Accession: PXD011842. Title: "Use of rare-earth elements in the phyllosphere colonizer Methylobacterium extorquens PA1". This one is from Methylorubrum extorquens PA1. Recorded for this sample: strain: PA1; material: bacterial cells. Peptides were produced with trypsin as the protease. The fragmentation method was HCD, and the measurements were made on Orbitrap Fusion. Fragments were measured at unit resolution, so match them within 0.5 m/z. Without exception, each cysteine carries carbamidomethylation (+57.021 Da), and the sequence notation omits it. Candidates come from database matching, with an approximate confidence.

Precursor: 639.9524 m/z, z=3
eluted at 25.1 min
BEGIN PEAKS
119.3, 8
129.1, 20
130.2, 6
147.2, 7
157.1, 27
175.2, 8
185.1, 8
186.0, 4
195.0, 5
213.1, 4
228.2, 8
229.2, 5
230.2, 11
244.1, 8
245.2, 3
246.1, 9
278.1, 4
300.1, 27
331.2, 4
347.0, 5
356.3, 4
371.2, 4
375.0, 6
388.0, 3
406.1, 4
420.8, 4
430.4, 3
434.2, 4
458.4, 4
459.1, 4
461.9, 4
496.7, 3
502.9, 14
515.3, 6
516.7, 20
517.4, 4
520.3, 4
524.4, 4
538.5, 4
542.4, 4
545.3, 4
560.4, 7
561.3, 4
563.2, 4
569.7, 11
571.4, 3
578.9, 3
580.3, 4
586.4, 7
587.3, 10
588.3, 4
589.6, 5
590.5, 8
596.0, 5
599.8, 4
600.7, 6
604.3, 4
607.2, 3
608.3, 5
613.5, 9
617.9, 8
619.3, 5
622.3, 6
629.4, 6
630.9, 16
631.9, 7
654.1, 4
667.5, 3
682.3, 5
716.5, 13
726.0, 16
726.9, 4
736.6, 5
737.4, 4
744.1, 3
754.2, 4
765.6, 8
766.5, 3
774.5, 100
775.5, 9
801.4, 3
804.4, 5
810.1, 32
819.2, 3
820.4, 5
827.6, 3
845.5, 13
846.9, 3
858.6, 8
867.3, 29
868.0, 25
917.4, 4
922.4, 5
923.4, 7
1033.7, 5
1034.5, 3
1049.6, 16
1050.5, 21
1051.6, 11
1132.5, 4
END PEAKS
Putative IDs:
  ALDAPSEDDEAESGREAR (99%)
PTMs: none; Formula: C75H120N24O35; Monoisotopic mass: 1916.8348 Da; Mass error: +0.3 ppm; Intensity explained: 41%; Bond coverage: 11 of 17; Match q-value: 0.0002; Observed mass: 1916.835 Da; Order taken from the database: A1-L2, E10-A11, E12-E16
Peak identities: a2 or y1-H2O (157.1), y1 (175.2), b2 (185.1), y2-H2O (228.2), y2 (246.1), b3 (300.1), b4 (371.2), y9^2 (502.9), y14^3 (516.7), y10^2 (560.4), b12-H2O^2 (613.5), y11^2 (617.9), y12^2 (682.3), y13^2 (726.0), y14-H2O^2 (765.6), y14^2 (774.5), y7 (804.4), y15^2 (810.1), y16^2 (867.3)